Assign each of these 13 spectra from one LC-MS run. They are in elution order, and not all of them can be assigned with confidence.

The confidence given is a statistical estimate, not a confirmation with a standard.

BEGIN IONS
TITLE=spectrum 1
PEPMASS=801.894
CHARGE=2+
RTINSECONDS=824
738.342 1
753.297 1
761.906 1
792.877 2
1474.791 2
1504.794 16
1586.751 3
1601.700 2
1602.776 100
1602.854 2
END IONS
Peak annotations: 792.877 is prec-H2O^2, 1602.776 is prec
Sequence: KGPGQPSS(+79.97)PQRLDR
Match confidence: toss-up, 45%
Also possible: KGPGQPS(+79.97)SPQRLDR [long shot, 10%]
Observed mass: 1601.773 Da

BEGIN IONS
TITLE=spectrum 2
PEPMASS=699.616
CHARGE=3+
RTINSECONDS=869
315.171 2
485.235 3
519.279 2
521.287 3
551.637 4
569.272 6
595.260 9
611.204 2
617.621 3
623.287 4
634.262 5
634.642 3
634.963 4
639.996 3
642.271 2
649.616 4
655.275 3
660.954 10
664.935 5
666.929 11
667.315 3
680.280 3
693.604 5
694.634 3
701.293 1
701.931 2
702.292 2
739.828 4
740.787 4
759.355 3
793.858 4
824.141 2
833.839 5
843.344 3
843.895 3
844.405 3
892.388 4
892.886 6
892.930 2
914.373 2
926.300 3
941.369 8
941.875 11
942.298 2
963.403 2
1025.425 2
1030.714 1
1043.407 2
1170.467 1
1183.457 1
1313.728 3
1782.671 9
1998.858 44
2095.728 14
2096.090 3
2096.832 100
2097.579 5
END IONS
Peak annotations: 315.171 is b3, 519.279 is y4, 611.204 is b5, 642.271 is b6-H3PO4, 693.604 is prec-H2O^3, 740.787 is b13-H3PO4^2, 759.355 is y13-H3PO4^2, 892.388 is y15-H3PO4^2, 892.886 is y15-H3PO4^2 13C, 914.373 is y7, 926.300 is b8, 941.369 is y15^2, 941.875 is y15^2 13C, 1025.425 is y8-H2O, 1183.457 is b10, 1782.671 is y14, 2096.832 is prec
Sequence: SQVS(+79.97)EEEGKEVES(+79.97)DKEK
Match confidence: very likely, 90%
Also possible: none found
Theoretical neutral mass: 2095.8236 Da; Explained intensity: 45%; Protein's organism: Homo sapiens; Observed mass: 2095.826 Da

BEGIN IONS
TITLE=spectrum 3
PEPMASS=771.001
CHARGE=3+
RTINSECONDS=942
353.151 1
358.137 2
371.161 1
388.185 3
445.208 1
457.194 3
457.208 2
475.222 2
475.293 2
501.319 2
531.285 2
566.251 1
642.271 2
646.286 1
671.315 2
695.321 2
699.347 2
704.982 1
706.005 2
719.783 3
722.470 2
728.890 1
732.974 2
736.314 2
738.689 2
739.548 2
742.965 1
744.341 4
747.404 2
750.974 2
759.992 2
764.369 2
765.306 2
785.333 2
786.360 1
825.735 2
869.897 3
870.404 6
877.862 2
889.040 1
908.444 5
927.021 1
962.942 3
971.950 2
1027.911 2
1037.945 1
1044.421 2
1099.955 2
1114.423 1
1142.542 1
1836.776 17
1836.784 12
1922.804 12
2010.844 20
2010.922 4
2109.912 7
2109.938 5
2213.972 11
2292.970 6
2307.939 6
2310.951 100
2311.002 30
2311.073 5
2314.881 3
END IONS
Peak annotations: 371.161 is b4-NH3, 388.185 is b4, 457.208 is b5-H2O, 475.222 is b5, 501.319 is y4, 566.251 is y10^2, 744.341 is y14^2, 869.897 is y17-H3PO4^2, 870.404 is y7, 1836.776 is y17, 2010.844 is y19, 2109.912 is y20, 2311.002 is prec
Sequence: SNVSSPAT(+79.97)PTASSSSSTT(+79.97)PTRK
Match confidence: toss-up, 40%
Also possible: SNVSSPAT(+79.97)PTASSSSS(+79.97)TTPTRK [long shot, 15%]; SNVSSPAT(+79.97)PTASSSSST(+79.97)TPTRK [long shot, 10%]
Observed mass: 2309.981 Da

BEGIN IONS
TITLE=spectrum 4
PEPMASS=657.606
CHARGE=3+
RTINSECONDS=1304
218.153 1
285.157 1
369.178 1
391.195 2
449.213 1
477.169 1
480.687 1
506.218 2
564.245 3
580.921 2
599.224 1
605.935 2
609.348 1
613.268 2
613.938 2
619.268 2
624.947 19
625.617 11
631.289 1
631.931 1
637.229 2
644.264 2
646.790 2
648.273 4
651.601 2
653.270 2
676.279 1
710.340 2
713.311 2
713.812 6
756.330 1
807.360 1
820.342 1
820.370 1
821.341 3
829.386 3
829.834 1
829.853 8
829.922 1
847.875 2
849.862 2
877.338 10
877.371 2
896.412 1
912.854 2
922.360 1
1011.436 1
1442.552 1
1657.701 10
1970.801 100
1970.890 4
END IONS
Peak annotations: 218.153 is y2, 285.157 is b3-H3PO4, 391.195 is y6^2, 449.213 is int(YRE), 480.687 is b8^2, 506.218 is y8^2, 564.245 is int(DYRE), 624.947 is prec-H3PO4^3, 646.790 is y11-H2O^2, 651.601 is prec-H2O^3, 713.311 is y12^2, 877.338 is b14^2, 896.412 is y7, 912.854 is b15^2, 1011.436 is y8, 1657.701 is y14-H3PO4, 1970.801 is prec
Sequence: SKS(+79.97)YDEGLDDYREDAK
Match confidence: toss-up, 50%
Also possible: SKSY(+79.97)DEGLDDYREDAK [long shot, 25%]; S(+79.97)KSYDEGLDDYREDAK [long shot, 20%]
Protein's organism: Homo sapiens; Observed mass: 1969.796 Da

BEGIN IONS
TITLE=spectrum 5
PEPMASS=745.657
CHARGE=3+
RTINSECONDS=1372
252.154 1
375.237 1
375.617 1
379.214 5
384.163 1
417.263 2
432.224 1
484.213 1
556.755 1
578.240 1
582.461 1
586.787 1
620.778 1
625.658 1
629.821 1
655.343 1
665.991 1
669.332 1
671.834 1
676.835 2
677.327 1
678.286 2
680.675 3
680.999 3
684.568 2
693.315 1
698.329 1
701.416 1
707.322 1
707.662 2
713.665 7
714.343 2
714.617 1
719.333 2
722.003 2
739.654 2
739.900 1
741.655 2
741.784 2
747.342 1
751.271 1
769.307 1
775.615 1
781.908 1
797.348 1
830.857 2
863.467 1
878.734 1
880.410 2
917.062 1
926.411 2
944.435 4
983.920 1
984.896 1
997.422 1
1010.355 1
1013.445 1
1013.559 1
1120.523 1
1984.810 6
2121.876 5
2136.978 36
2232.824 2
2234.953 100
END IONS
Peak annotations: 379.214 is b3, 384.163 is y6^2, 432.224 is y3, 620.778 is b10^2, 669.332 is y6-H3PO4, 678.286 is b11^2, 739.654 is prec-H2O^3, 880.410 is y7, 983.920 is y16-H2O^2, 1984.810 is y16, 2121.876 is y17
Sequence: LHQVVETS(+79.97)HEDLPAS(+79.97)QER
Match confidence: toss-up, 60%
Also possible: LHQVVET(+79.97)SHEDLPAS(+79.97)QER [long shot, 25%]
Protein's organism: Homo sapiens; Observed mass: 2233.949 Da

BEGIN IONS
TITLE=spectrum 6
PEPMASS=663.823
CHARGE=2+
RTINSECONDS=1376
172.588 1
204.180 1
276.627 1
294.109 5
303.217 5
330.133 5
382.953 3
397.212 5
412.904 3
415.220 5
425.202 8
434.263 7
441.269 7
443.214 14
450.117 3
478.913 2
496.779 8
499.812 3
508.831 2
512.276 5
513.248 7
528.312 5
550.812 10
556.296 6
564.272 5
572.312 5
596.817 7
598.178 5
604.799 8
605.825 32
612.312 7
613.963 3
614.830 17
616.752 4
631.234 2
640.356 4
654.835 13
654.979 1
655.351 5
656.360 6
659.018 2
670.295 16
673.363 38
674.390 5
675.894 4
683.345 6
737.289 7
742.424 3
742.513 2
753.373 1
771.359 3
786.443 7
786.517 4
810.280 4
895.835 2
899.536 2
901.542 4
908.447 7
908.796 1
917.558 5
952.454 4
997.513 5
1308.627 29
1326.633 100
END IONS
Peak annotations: 303.217 is y2, 330.133 is b3, 415.220 is a4, 425.202 is b4-H2O, 443.214 is b4, 556.296 is b5, 572.312 is y5-H3PO4, 614.830 is prec-H3PO4^2, 670.295 is y5, 673.363 is y6-H3PO4, 786.443 is y7-H3PO4, 899.536 is y8-H3PO4, 997.513 is y8, 1326.633 is prec
Sequence: EAELLTS(+79.97)AEKR
Match confidence: near certain, 99%
Also possible: none found
Theoretical neutral mass: 1325.6228 Da; Explained intensity: 46%; Protein's organism: Homo sapiens; Observed mass: 1325.631 Da

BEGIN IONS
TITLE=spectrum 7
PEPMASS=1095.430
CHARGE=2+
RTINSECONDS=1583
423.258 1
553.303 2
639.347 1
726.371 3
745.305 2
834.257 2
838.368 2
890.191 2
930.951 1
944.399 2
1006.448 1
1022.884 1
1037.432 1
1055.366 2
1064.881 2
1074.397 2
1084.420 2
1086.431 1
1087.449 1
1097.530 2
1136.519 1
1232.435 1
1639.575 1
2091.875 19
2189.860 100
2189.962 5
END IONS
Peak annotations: 423.258 is y3, 639.347 is y5, 726.371 is y6, 1006.448 is y8, 1022.884 is y17-NH3^2, 1055.366 is b9, 1086.431 is prec-H2O^2, 2189.860 is prec
Sequence: KDNQESS(+79.97)DAELS(+79.97)SSEYIK
Match confidence: long shot, 35%
Also possible: KDNQES(+79.97)SDAELS(+79.97)SSEYIK [long shot, 35%]
Observed mass: 2188.845 Da

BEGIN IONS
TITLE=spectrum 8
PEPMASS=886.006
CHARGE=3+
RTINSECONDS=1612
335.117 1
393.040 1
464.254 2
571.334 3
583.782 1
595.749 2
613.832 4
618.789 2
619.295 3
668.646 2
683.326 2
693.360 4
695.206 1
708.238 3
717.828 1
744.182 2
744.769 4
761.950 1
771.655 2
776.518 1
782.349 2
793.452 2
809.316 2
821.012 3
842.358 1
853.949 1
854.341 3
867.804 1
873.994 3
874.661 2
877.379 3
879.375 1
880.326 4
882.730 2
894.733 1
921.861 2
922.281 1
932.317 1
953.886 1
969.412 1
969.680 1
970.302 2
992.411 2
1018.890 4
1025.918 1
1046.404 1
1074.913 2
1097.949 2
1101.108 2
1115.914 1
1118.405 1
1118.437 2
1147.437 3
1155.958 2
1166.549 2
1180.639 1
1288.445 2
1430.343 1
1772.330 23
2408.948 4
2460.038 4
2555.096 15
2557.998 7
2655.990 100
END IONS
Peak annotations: -
Sequence: unidentified
Observed mass: 2654.996 Da

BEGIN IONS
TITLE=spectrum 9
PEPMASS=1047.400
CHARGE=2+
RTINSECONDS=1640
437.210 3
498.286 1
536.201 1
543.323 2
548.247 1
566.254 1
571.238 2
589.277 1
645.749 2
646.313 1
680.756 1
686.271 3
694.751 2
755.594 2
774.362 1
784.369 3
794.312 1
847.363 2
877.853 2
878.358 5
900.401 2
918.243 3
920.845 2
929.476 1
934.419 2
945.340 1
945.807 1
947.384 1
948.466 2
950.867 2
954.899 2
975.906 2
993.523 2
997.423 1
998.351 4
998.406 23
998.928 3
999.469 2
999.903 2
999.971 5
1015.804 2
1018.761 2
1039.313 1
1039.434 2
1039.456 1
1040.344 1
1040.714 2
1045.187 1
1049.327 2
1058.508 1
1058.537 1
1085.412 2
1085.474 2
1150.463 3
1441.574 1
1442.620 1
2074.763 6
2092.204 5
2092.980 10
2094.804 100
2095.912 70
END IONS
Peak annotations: 437.210 is y3, 548.247 is y4-H2O, 566.254 is y4, 571.238 is b5, 686.271 is b6, 847.363 is y7-H3PO4, 945.340 is y7, 954.899 is y15-H3PO4^2, 998.406 is prec-H3PO4^2
Sequence: SPQEEDFRC(+57.02)PS(+79.97)DEDFR
Match confidence: very likely, 90%
Also possible: none found
Theoretical neutral mass: 2092.7834 Da; Explained intensity: 12%; Protein's organism: Homo sapiens; Observed mass: 2092.785 Da

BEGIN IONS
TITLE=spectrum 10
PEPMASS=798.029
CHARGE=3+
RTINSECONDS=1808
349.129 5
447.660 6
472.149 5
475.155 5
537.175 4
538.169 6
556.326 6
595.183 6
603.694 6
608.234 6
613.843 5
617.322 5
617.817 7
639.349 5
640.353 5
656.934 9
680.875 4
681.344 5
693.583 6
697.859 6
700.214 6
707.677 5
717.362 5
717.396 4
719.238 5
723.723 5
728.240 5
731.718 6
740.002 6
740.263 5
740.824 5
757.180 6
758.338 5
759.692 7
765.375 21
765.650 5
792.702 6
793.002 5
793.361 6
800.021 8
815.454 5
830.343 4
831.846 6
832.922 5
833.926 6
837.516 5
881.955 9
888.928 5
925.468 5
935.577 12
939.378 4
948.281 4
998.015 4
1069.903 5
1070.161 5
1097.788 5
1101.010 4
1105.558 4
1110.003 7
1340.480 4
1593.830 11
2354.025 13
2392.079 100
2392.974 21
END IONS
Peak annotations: 617.322 is y5, 765.375 is prec-H3PO4^3, 815.454 is y7, 830.343 is b16-NH3^2, 881.955 is y15^2, 888.928 is b18-H3PO4^2, 925.468 is y16^2, 2392.079 is prec
Sequence: S(+79.97)SGSGSSVADERVDYVVVDQQK
Match confidence: long shot, 20%
Also possible: SSGS(+79.97)GSSVADERVDYVVVDQQK [long shot, 15%]; SS(+79.97)GSGSSVADERVDYVVVDQQK [long shot, 15%]; SSGSGS(+79.97)SVADERVDYVVVDQQK [long shot, 10%]
Observed mass: 2391.065 Da

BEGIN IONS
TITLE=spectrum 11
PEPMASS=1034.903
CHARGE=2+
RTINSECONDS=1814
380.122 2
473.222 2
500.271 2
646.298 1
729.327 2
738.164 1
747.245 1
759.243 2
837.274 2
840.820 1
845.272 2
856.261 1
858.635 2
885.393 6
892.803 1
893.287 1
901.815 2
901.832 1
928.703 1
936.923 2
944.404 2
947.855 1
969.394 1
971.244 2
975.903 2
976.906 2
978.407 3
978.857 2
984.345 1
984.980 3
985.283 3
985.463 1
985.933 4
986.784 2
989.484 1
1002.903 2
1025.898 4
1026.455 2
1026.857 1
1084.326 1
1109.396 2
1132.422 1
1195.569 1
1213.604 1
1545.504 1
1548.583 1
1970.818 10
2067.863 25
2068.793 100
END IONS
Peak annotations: 947.855 is b17^2, 971.244 is b8, 985.463 is y9, 1002.903 is prec-CH4SO^2, 1025.898 is prec-H2O^2, 1084.326 is b9, 1195.569 is y11-H2O, 1213.604 is y11, 2068.793 is prec
Sequence: S(+79.97)SSM(+15.99)SS(+79.97)IDLVSASDDVHR
Match confidence: long shot, 10%
Also possible: SSS(+79.97)M(+15.99)SS(+79.97)IDLVSASDDVHR [long shot, 10%]; S(+79.97)SSM(+15.99)S(+79.97)SIDLVSASDDVHR [long shot, 10%]; SSS(+79.97)M(+15.99)S(+79.97)SIDLVSASDDVHR [long shot, 5%]
Observed mass: 2067.791 Da

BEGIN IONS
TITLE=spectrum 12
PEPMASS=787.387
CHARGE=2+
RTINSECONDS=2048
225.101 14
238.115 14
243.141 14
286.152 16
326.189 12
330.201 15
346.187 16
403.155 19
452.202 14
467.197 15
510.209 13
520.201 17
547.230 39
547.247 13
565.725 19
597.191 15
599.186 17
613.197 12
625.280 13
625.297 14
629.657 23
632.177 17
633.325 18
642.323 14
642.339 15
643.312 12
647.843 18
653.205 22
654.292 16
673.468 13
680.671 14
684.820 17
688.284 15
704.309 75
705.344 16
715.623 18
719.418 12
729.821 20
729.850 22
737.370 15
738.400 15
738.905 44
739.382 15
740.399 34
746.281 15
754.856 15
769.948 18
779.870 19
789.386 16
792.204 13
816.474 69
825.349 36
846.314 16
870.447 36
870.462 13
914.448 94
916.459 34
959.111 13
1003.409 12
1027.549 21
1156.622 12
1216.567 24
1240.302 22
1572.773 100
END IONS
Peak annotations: 510.209 is y4, 547.230 is b5, 704.309 is y6, 719.418 is y7-H3PO4, 738.400 is prec-H3PO4^2, 816.474 is y8-H3PO4, 870.462 is b8, 914.448 is y8, 1027.549 is y9
Sequence: TQSTEIPLPPAS(+79.97)PR
Match confidence: very likely, 90%
Also possible: none found
Theoretical neutral mass: 1572.7549 Da; Explained intensity: 25%; Protein's organism: Homo sapiens; Observed mass: 1572.759 Da

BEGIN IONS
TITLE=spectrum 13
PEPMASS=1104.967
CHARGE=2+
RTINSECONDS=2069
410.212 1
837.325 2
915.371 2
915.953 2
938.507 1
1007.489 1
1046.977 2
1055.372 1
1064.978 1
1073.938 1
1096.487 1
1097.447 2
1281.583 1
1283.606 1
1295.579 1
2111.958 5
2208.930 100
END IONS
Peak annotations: 915.371 is b7, 2208.930 is prec
Sequence: RTS(+79.97)T(+79.97)PVIMEGVQEETDTR
Match confidence: long shot, 25%
Also possible: RT(+79.97)ST(+79.97)PVIMEGVQEETDTR [long shot, 15%]; RT(+79.97)S(+79.97)TPVIMEGVQEETDTR [long shot, 5%]
Observed mass: 2207.919 Da

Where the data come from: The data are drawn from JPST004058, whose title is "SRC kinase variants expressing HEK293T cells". This sample is of Homo sapiens origin. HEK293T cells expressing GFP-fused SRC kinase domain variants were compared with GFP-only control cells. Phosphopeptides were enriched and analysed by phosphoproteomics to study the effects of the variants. Digested with trypsin.